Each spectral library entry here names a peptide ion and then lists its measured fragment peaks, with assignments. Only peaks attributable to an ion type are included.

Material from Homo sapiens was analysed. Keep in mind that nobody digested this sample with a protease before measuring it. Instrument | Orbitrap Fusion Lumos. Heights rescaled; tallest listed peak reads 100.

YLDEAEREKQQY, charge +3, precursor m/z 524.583
[1408.675,59] <y11>
[1391.652,7] <y11-17>
[1295.590,100] <y10>
[1278.565,13] <y10-17>
[1180.562,13] <y9>
[1051.519,9] <y8>
[980.483,1] <y7>
[851.440,1] <y6>
[695.836,1] <b11^2>
[639.294,1] <y10-18^2>
[438.200,1] <y3>
[421.173,1] <y3-17>
[420.189,1] <y3-18>
[310.141,3] <y2>
[293.114,3] <y2-17>
[292.130,3] <y2-18>
[277.156,4] <b2>
[257.162,1] <int(KQ)>
[249.161,23] <a2>
[245.078,3] <int(DE)>
[229.119,1] <int(LD)>
[217.083,2] <int(DE-28)>
[201.088,4] <int(EA)>
[182.082,2] <y1>
[173.093,1] <int(EA-28)>
[136.076,35] <imm(Y)>
Match confidence: 99%

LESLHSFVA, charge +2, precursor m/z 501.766
[913.481,30] <b8>
[889.445,37] <y8>
[885.485,70] <a8>
[814.416,100] <b7>
[796.402,56] <b7-18>
[786.423,85] <a7>
[760.401,40] <y7>
[560.285,17] <y5>
[425.216,15] <int(SLHS)>
[338.183,19] <int(SLH)>
[312.156,27] <b3-18>
[243.135,33] <b2>
[215.140,68] <a2>
[189.124,27] <y2>
[120.081,78] <imm(F)>
[110.072,29] <imm(H)>
[102.055,26] <imm(E)>
Match confidence: 99%